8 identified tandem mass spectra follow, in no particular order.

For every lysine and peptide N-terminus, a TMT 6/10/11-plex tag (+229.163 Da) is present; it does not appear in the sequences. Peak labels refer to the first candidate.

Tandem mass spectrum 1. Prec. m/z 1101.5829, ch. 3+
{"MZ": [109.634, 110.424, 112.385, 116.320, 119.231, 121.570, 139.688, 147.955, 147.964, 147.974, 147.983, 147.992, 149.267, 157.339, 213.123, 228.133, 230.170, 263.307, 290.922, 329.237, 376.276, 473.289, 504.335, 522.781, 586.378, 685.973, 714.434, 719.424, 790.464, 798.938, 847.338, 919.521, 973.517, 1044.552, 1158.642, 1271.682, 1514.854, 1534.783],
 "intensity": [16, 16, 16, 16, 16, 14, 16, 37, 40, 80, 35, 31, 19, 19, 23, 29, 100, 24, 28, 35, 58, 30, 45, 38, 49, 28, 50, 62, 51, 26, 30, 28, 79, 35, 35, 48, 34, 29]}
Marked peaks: y(1) +K 376.276 | y(2) +Q 504.335 | y(4) +SQ 719.424 | y(5) +A 790.464 | b(1) +V 329.237 | b(3) +SG 473.289 | b(4) +L 586.378 | b(5) +Q 714.434 | b(8) +GSD 973.517 | b(9) +A 1044.552 | b(11) +LN 1271.682 | y(9)-NH3 1158.642 | internal LN 228.133 | intact tag 230.170
Potential peptides:
- VSGLQGSDALNIQQNQTSGGSLQASQQK 90%
Calculated monoisotopic mass: 3301.7268 Da | Precursor error: +0.0 ppm

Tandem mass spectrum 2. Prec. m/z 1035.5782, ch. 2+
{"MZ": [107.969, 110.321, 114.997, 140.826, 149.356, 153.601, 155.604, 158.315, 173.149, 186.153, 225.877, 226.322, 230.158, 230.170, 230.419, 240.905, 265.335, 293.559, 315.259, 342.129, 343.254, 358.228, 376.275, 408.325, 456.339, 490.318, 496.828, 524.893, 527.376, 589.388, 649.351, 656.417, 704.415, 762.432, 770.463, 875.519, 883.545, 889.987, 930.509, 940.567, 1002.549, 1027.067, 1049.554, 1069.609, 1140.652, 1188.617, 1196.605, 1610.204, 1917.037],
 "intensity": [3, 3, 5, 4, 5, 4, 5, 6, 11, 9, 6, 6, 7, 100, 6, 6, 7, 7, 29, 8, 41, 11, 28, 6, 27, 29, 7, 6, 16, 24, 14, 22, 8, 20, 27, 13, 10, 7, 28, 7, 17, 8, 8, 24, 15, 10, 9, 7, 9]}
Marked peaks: y(1) +K 376.275 | y(2) +N 490.318 | y(3) +V 589.388 | y(4) +D 704.415 | y(6) +PE 930.509 | b(1) +I 343.254 | b(2) +L 456.339 | b(3) +A 527.376 | b(4) +E 656.417 | b(5) +N 770.463 | b(6) +L 883.545 | b(7) +G 940.567 | b(8) +E 1069.609 | b(9) +A 1140.652 | a(1) 315.259 | precursor-NH3 2+ 1027.067 | internal PED 342.129 | intact tag 230.170
Potential peptides:
- ILAENLGEAPEDVNK 99%
Calculated monoisotopic mass: 2069.1410 Da | Precursor error: +0.4 ppm

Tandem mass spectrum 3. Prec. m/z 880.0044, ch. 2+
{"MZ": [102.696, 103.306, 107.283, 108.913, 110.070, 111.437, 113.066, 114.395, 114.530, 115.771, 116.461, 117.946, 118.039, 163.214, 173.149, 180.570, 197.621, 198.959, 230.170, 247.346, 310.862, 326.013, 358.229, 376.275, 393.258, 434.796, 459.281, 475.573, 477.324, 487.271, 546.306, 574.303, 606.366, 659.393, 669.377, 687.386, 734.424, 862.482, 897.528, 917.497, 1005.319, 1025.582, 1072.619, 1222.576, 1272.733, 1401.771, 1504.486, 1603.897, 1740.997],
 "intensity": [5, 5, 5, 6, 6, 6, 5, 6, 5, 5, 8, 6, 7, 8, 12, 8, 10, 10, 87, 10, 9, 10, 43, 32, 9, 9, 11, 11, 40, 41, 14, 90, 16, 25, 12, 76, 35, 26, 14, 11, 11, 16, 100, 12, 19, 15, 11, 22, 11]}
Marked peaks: y(1) +K 376.275 | y(2) +T 477.324 | y(3) +E 606.366 | y(4) +Q 734.424 | y(5) +Q 862.482 | y(7) +PL 1072.619 | y(9) +SL 1272.733 | y(10) +E 1401.771 | b(1) +Q 358.229 | b(2) +E 487.271 | b(3) +S 574.303 | b(4) +L 687.386 | b(6) +PL 897.528 | b(7) +Q 1025.582 | b(4)-H2O 669.377 | a(2) 459.281 | a(3) 546.306 | a(4) 659.393 | intact tag 230.170
Potential peptides:
- QESLPLQQETK 99%
Calculated monoisotopic mass: 1757.9929 Da | Precursor error: +0.8 ppm

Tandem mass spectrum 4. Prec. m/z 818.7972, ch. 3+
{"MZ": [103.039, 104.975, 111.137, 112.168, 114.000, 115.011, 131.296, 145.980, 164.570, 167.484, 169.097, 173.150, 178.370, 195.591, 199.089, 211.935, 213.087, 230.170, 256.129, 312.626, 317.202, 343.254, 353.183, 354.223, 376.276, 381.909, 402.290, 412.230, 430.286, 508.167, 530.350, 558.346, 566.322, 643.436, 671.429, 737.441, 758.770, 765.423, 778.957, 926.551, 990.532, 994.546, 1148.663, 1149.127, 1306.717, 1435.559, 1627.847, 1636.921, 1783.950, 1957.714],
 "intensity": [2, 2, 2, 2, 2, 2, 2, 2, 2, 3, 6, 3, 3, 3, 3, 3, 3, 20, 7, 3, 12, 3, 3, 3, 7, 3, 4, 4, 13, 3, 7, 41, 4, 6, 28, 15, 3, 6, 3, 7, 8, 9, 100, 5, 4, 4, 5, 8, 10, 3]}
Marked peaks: y(1) +K 376.276 | y(4) +PTY 737.441 | y(8) 1148.663 | y(15) 1783.950 | b(1) +S 317.202 | b(2) +L 430.286 | b(3) +Q 558.346 | b(4) +L 671.429 | b(7) +PAS 926.551 | b(11) 1306.717 | y(8)-NH3 2+ 566.322 | a(2) 402.290 | a(3) 530.350 | a(4) 643.436 | internal PA 169.097 | internal PD 213.087 | internal PAS 256.129 | internal PASP 353.183 | internal PASR 412.230 | intact tag 230.170
Potential peptides:
- SLQLPASPAPDPASRPTYK 90%
Calculated monoisotopic mass: 2453.3684 Da | Precursor error: +0.6 ppm

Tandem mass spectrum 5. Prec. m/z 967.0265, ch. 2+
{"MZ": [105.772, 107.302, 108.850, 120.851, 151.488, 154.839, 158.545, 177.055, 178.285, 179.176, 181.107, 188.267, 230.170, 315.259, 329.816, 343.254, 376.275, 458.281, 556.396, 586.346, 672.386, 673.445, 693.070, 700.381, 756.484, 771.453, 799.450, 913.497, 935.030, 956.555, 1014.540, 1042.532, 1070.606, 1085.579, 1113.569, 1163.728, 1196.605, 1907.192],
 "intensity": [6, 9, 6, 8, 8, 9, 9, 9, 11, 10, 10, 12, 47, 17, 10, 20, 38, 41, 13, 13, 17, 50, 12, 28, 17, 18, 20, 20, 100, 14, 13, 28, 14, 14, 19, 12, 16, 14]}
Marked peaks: y(1) +K 376.275 | y(4) +PSL 673.445 | b(1) +L 343.254 | b(2) +D 458.281 | b(4) +QN 700.381 | b(5) +V 799.450 | b(6) +N 913.497 | b(7) +E 1042.532 | b(8) +A 1113.569 | y(5)-CH4SO 756.484 | y(7)-CH4SO 956.555 | y(8)-CH4SO 1070.606 | b(9)-CH4SO 1196.605 | a(1) 315.259 | a(4) 672.386 | a(5) 771.453 | a(7) 1014.540 | a(8) 1085.579 | precursor-CH4SO 2+ 935.030 | intact tag 230.170
Potential peptides:
- LDQNVNEAM(ox)PSLK 99%
Calculated monoisotopic mass: 1932.0392 Da | Precursor error: -0.4 ppm

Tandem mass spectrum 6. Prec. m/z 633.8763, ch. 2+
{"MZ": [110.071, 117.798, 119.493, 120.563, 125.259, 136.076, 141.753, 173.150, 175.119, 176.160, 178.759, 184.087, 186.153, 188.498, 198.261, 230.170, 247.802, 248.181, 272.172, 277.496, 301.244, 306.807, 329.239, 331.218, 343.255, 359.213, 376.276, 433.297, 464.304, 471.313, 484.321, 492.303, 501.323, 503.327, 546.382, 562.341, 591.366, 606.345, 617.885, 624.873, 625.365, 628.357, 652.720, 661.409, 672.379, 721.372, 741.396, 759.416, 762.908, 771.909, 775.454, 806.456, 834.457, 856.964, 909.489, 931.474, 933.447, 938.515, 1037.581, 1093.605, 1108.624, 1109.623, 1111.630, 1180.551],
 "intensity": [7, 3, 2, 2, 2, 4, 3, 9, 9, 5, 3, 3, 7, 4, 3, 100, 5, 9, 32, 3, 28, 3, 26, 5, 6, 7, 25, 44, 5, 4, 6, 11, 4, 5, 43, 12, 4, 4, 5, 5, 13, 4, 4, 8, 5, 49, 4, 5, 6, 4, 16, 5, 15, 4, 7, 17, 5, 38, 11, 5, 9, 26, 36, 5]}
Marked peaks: y(1) +K 376.276 | y(2) +G 433.297 | y(3) +I 546.382 | y(4) +D 661.409 | y(5) +N 775.454 | y(6) +Y 938.515 | b(1) +V 329.239 | b(2) +Y 492.303 | b(3) +N 606.345 | b(4) +D 721.372 | b(5) +I 834.457 | a(1) 301.244 | a(2) 464.304 | a(5) 806.456 | precursor-H2O 2+ 624.873 | precursor-NH3 2+ 625.365 | Imm-Y 136.076 | intact tag 230.170
Potential peptides:
- VYNDIGK 99%
Calculated monoisotopic mass: 1265.7385 Da | Precursor error: -0.4 ppm

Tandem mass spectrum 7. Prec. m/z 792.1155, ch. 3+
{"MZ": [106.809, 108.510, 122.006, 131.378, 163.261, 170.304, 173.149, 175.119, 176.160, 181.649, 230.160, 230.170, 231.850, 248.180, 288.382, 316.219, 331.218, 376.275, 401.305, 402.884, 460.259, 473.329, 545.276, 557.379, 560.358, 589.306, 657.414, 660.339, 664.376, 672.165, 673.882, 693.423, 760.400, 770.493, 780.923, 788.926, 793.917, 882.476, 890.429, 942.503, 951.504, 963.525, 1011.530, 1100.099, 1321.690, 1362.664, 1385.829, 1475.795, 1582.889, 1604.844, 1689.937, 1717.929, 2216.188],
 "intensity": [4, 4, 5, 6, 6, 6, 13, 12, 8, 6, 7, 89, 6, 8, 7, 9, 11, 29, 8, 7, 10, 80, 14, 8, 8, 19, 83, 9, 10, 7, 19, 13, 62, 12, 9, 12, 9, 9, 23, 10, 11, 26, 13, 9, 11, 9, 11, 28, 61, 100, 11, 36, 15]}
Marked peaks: y(1) +K 376.275 | y(2) +P 473.329 | y(3) +S 560.358 | y(4) +P 657.414 | y(5) +I 770.493 | y(8) +KEE 1385.829 | y(8) 2+ 693.423 | b(1) +T 331.218 | b(2) +E 460.259 | b(3) +E 589.306 | b(4) +A 660.339 | b(6) +TE 890.429 | b(8) 2+ +VK 673.882 | b(9) +E 1475.795 | b(10) +E 1604.844 | b(11) +I 1717.929 | b(13) 2+ +PS 951.504 | b(10)-H2O 2+ 793.917 | b(13)-H2O 2+ 942.503 | a(11) 1689.937 | intact tag 230.170
Potential peptides:
- TEEATEVKEEIPSPK 99%
Calculated monoisotopic mass: 2373.3248 Da | Precursor error: -0.0 ppm

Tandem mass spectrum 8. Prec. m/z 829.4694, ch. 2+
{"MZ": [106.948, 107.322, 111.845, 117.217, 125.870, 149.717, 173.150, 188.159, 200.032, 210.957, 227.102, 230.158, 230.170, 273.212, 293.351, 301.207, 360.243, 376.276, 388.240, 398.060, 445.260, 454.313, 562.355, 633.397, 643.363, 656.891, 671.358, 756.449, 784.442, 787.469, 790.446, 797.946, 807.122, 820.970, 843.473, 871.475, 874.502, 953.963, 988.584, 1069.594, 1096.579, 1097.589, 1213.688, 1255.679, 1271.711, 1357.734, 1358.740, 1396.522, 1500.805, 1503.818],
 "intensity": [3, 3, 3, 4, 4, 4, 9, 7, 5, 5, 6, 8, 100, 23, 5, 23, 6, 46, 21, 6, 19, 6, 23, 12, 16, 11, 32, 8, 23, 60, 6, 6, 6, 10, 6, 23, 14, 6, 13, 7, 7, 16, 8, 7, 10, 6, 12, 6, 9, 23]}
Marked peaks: y(1) +K 376.276 | y(2) +W 562.355 | y(3) +A 633.397 | y(5) +PG 787.469 | y(6) +S 874.502 | y(9) +PEL 1213.688 | y(11) +SG 1357.734 | b(1) +A 301.207 | b(2) +S 388.240 | b(3) +G 445.260 | b(5) +PE 671.358 | b(6) +L 784.442 | b(7) +S 871.475 | b(10) +PGA 1096.579 | a(1) 273.212 | a(2) 360.243 | a(5) 643.363 | a(6) 756.449 | a(7) 843.473 | internal PE 227.102 | intact tag 230.170
Potential peptides:
- ASGPELSPGAWK 99%
Calculated monoisotopic mass: 1656.9241 Da | Precursor error: +0.1 ppm

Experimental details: The sample under study is from Canis lupus familiaris. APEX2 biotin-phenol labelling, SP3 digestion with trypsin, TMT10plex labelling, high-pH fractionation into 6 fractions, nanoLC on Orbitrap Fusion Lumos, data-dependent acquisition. Peptides were generated by digestion with trypsin. The mass spectrometer was Orbitrap Fusion Lumos.